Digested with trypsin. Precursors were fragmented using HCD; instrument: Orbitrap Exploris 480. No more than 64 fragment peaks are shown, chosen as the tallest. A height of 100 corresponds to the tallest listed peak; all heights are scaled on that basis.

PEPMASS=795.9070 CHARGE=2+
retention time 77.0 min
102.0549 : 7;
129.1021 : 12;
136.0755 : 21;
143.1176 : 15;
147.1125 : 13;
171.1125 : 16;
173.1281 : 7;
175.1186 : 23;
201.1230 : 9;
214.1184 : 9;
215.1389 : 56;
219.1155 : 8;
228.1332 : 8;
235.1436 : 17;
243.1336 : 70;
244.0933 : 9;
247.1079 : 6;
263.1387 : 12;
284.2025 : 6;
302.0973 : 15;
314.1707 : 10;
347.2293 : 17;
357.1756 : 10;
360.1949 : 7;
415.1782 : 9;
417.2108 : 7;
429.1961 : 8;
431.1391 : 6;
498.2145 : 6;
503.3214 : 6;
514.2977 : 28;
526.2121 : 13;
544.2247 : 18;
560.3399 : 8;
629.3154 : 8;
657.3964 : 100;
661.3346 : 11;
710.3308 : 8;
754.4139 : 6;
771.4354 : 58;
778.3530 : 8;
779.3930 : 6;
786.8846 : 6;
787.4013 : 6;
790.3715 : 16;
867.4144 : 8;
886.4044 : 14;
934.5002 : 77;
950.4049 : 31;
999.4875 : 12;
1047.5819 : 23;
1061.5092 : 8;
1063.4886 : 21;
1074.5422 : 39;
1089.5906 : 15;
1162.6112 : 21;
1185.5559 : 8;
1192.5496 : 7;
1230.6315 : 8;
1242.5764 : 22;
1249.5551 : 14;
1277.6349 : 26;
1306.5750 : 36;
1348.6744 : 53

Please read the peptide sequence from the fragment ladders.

The precursor at m/z 795.9070 with charge 2+ has a neutral mass of 1589.799 Da.

y-ion series, C-terminus onward, starting at 19.018 (water plus a proton):
y1 147.1125: +128.0947 = K
y3 347.2293: +200.1168 = a gap, perhaps L/I + S, or T + V
y? 503.3214: +156.0921 = a gap, perhaps R, or G + V
y? 560.3399: +57.0185 = G
y? 657.3964: +97.0565 = P
y? 771.4354: +114.0390 = N
y? 934.5002: +163.0648 = Y
y? 1047.5819: +113.0817 = L/I
y? 1162.6112: +115.0293 = D
y? 1277.6349: +115.0237 = D
y? 1348.6744: +71.0395 = A
MH+ minus the last y ion: 242.13 = a gap, perhaps E + L/I, or K + N

b fragments, read from the N-terminus, starting with one proton (1.007):
b2 243.1336: +242.1263 = a gap, perhaps E + L/I, or K + N
b3 314.1707: +71.0371 = A
b4 429.1961: +115.0254 = D
b5 544.2247: +115.0286 = D

What the steps support is <242.1263>ADDLYNPG<156.0921><200.1168>K; they leave the rest open. Any L could be I.

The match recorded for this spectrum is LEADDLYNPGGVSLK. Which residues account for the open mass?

242.1263 Da is LE, whose residues add up to 242.127.
156.0921 Da is GV, whose residues add up to 156.090.
200.1168 Da is SL, whose residues add up to 200.116.
Total: 1589.794 Da calculated, 1589.799 Da from the precursor.

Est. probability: 0.99
Annotation: 657.3964 [y7+], 934.5002 [y9+], 243.1336 [b2+], 771.4354 [y8+], 215.1389 [a2+], 1348.6744 [y13+], 1277.6349 [y12+], 1047.5819 [y10+], 136.0755 [imm Y], 1162.6112 [y11+], 544.2247 [b5+], 347.2293 [y3+], 302.0973 [ADD internal], 147.1125 [y1+], 526.2121 [b5-H2O+], 129.1021 [y1-H2O+], 314.1707 [b3+], 201.1230 [SL internal], 214.1184 [GGV internal], 429.1961 [b4+], 560.3399 [y6+], 173.1281 [SL-CO internal], 102.0549 [imm E], 754.4139 [y8-NH3+], 431.1391 [EADD internal], 503.3214 [y5+]
Likely also present: GLIGGELC(+57.02)EM(+15.99)PLER [z=2] - 171.1125 [b2+], 175.1186 [y1+], 514.2977 [y4+], 661.3346 [y5+], 790.3715 [y6+], 950.4049 [y7+], 1063.4886 [y8+], 1249.5551 [y10+], 1306.5750 [y11+]